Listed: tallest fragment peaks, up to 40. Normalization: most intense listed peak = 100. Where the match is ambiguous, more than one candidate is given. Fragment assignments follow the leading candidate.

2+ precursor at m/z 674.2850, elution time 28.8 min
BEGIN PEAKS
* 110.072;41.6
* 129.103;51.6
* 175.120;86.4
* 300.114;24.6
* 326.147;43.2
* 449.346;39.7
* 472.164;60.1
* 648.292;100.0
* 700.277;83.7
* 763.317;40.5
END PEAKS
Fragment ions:
m/z 175.120: y1+ +R
m/z 648.292: y6+
m/z 763.317: y7+ +D
m/z 300.114: b2+ +C(pyrocam)R
m/z 472.164: b4+ +GD
m/z 700.277: b6+ +LD
Possible peptides:
* C(pyrocam)RGDLDC(cam)GAGQR, 0.40
Neutral mass: 1346.555 Da

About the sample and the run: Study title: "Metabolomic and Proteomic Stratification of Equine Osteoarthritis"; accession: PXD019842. The sample was prepared from Equus caballus. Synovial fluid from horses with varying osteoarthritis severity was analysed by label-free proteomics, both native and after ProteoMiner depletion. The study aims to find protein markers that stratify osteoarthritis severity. Sample details: material: synovial fluid; extract: ProteoMiner depleted. Protein digestion was performed with trypsin. Which instrument? Q Exactive.